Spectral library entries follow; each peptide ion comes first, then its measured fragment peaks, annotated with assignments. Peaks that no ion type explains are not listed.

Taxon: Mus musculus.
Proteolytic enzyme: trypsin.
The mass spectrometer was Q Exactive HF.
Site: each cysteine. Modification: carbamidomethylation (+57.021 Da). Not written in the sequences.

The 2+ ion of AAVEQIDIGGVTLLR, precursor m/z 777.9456
101.071, 6.8 "imm. Q";
102.055, 3.5 "imm. E";
115.087, 3.6 "a2";
143.081, 17.8 "b2";
143.117, 4.7 "int. AV-CO";
171.113, 7.8 "int. AV";
175.119, 22.9 "y1";
183.113, 4.5 "int. VT-H2O";
199.180, 19.5 "int. LL-CO";
201.123, 14.6 "int. VT";
227.176, 6.7 "int. LL";
229.117, 27.3 "int. VE";
240.097, 19.4 "int. EQ-H2O";
240.134, 7.0 "int. GVT-H2O";
242.150, 29.9 "b3";
258.109, 16.3 "int. EQ";
258.142, 4.6 "int. GVT";
288.204, 3.5 "y2";
300.158, 4.4 "int. AVE";
353.182, 8.4 "b4-H2O";
357.176, 17.2 "int. VEQ";
658.434, 14.5 "y6";
715.444, 100.0 "y7";
828.527, 87.9 "y8";
943.557, 93.4 "y9";
1056.636, 53.0 "y10";
1313.737, 7.2 "y12"
Assignment confidence: confident